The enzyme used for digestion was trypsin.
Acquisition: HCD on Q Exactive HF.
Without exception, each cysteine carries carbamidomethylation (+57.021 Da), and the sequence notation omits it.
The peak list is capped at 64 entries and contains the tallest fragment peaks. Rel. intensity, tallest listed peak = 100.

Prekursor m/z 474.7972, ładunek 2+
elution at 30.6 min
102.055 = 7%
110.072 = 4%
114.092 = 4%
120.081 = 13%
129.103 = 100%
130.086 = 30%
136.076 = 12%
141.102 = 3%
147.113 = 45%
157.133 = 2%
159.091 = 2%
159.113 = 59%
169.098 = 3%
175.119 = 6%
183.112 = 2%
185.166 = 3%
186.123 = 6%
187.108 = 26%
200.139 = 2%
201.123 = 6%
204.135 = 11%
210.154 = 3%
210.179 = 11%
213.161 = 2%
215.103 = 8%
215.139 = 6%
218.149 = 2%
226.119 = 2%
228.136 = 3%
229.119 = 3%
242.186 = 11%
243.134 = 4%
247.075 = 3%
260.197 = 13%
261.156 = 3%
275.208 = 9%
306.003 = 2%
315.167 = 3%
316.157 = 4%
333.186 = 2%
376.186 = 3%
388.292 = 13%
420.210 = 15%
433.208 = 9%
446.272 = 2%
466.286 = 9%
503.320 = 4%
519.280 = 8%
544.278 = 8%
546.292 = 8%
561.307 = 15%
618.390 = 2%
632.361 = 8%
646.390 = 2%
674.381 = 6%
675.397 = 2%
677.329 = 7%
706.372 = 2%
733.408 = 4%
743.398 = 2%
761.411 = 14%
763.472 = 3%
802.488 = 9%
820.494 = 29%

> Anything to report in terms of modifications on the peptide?
Negative.

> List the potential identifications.
KGFLDLKK
Match confidence: confident, 99%
Alternatives: -

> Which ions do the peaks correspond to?
120.08 -> immonium F, 129.10 -> y1-H2O, 130.09 -> y1-NH3, 147.11 -> y1, 169.10 -> b2-NH3, 186.12 -> b2, 275.21 -> y2, 333.19 -> b3, 376.19 -> FLD internal, 388.29 -> y3, 433.21 -> GFLD internal, 446.27 -> b4, 466.29 -> prec-NH3++, 503.32 -> y4, 544.28 -> b5-NH3, 561.31 -> b5, 646.39 -> a6, 674.38 -> b6, 763.47 -> y6, 802.49 -> b7, 820.49 -> y7

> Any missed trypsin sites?
Missed cleavage count: 2; located after K1 and K7.

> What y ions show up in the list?
y1, y2, y3, y4, y6 and y7.